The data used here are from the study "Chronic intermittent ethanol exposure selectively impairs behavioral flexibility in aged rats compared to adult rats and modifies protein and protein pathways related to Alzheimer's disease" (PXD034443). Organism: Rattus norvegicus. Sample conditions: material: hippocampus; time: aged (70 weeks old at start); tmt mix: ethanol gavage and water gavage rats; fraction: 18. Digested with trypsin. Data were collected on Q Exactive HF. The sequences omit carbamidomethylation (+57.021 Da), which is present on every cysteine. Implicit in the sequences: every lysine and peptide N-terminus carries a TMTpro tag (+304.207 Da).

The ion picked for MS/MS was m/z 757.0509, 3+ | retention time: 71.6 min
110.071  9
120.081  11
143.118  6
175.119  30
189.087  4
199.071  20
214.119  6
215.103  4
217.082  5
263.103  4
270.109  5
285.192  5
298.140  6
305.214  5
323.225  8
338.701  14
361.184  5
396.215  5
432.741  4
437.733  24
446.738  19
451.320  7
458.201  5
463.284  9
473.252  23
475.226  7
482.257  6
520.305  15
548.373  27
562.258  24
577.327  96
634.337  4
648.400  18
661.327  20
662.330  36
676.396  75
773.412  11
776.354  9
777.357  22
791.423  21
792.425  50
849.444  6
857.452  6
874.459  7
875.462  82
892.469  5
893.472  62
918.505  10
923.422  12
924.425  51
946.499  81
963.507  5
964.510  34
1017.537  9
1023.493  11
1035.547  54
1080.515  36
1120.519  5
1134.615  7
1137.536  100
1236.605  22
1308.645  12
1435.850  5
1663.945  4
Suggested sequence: GTGGVDTAAVGGVFDVSNADR
Confidence in the match: 99%
Chemical formula: C89[13C]7H154N26[15N]2O35
Explained intensity: 30%
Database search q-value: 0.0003
Order taken from the database: G1-T2, A9-V13, A19-D20
Interpreted peaks: 577.327 is b4 | 676.396 is b5 | 175.119 is y1 | 562.258 is y5 | 791.423 is b6 | 661.327 is y6 | 648.400 is a5 | 520.305 is b3 | 923.422 is y8 | 120.081 is imm. F | 773.412 is b6-H2O | 463.284 is b2 | 776.354 is y7 | 874.459 is b7-H2O | 475.226 is y4 | 214.119 is int. GGV | 963.507 is b8 | 305.214 is cleaved tag | 361.184 is y3 | 892.469 is b7 | 458.201 is y4-NH3